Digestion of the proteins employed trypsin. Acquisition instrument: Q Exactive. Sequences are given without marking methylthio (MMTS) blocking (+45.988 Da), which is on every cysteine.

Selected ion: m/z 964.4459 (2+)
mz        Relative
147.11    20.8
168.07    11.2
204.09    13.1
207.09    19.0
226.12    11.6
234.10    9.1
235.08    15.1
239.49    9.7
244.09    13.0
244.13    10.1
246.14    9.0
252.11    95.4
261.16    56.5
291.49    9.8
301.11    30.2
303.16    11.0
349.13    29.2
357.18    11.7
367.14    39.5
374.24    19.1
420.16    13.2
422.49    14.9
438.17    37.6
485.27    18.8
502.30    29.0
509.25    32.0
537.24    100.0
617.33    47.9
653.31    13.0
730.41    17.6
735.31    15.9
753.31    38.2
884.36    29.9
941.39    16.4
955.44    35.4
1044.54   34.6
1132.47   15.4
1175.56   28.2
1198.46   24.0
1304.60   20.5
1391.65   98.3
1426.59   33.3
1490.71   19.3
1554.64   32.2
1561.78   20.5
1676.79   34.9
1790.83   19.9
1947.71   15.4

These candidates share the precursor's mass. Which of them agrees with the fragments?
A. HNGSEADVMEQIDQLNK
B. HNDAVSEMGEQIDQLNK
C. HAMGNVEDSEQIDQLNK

Select B (HNDAVSEMGEQIDQLNK). In terms of matched b and y ions, the counts are 13 for A, 24 for B and 11 for C.

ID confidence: very high, 99%
Peak labels: {"y1": 147.11, "b2-H2O": 234.10, "b2-NH3": 235.08, "int. DQ": 244.09, "y2-NH3": 244.13, "b2": 252.11, "y2": 261.16, "int. NDA": 301.11, "b3-H2O": 349.13, "int. QID": 357.18, "b3": 367.14, "y3": 374.24, "b4-H2O": 420.16, "b4": 438.17, "y4-NH3": 485.27, "y4": 502.30, "a5": 509.25, "b5": 537.24, "y5": 617.33, "y6": 730.41, "b7-H2O": 735.31, "b7": 753.31, "b8": 884.36, "b9": 941.39, "precursor-H2O^2": 955.44, "y9": 1044.54, "y10": 1175.56, "b11": 1198.46, "y11": 1304.60, "y12": 1391.65, "b13": 1426.59, "y13": 1490.71, "b14": 1554.64, "y14": 1561.78, "y15": 1676.79, "y16": 1790.83}